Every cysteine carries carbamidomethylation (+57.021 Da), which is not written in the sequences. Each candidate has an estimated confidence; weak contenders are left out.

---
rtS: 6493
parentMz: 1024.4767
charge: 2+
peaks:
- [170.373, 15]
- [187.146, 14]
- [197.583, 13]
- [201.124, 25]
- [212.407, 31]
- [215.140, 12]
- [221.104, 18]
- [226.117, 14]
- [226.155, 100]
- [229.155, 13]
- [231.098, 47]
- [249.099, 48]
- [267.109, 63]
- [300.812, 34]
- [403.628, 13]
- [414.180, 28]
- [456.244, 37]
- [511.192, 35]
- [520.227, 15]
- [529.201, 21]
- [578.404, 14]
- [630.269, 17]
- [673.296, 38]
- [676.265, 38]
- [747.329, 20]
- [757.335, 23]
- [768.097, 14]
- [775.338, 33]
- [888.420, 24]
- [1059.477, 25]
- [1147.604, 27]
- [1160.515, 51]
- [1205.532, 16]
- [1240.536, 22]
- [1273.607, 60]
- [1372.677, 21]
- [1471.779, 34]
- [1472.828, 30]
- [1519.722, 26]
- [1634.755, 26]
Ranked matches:
1. EHFDFVLTSEAVGCPKPD	very strong
PTMs: only the fixed ones
Theoretical neutral mass: 2046.9357 Da
Precursor error: +1.5 ppm
Bond coverage: 11 of 17
Cleavage: one end was not made by the enzyme
Order not shown by the fragments: E1-H2, S9-E10, A11-V12, G13-C14, P15-K16, P17-D18
Ions assigned: 226.155 int. PK, 267.109 b2, 1273.607 y12, 1160.515 y11, 249.099 b2-H2O, 231.098 y2, 673.296 y6, 676.265 b5, 456.244 y4, 511.192 b4-H2O, 775.338 b6, 414.180 b3, 1519.722 y14, 1634.755 y15, 1059.477 y10, 888.420 b7, 757.335 b6-H2O, 529.201 b4, 1372.677 y13, 1205.532 b10, 215.140 int. LT

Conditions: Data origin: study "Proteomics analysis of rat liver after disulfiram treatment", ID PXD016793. Biological source: Rattus norvegicus. Recorded for this sample: strain: Sprague-Dawley; material: liver; treatment: none (standard diet alone); dose: 0 mg/kg body weight; medium: standard diet; time: 12 weeks. The digesting enzyme was trypsin. Spectra from Q Exactive, fragmentation method HCD.